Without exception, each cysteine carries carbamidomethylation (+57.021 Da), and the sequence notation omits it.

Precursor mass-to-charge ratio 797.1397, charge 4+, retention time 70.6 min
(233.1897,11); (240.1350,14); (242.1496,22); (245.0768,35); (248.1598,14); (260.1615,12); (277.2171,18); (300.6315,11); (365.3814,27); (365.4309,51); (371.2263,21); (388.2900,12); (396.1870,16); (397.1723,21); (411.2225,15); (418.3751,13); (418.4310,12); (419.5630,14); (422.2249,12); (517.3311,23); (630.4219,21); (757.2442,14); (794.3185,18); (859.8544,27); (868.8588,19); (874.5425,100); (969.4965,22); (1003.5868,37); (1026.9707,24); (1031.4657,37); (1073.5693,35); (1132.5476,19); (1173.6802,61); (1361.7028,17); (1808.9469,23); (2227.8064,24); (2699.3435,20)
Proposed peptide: QGLDYKDIDAEDEEDYLGIEPFIEKLK (90%)
PTMs: none
Explained intensity: 51%
Measured neutral mass: 3184.530 Da
Residues the ladder does not order: Q1-E11, D12-D15, Y16-L17, G18-I19, P21-F22, K25-K27
Assigned peaks:
* 245.0768 = int(ED)
* 371.2263 = int(IEK)
* 388.2900 = y3
* 396.1870 = b4-H2O
* 397.1723 = b4-NH3
* 517.3311 = y4
* 630.4219 = y5
* 859.8544 = b15-H2O^2
* 868.8588 = b15^2
* 874.5425 = y7
* 969.4965 = y16^2
* 1003.5868 = y8
* 1031.4657 = b9-NH3
* 1173.6802 = y10

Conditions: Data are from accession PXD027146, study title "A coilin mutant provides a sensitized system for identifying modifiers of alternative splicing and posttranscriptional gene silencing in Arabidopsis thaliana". Organism of origin: Arabidopsis thaliana. Proteins were subjected to digestion with trypsin. Fragmentation was carried out by HCD, with Q Exactive as the instrument.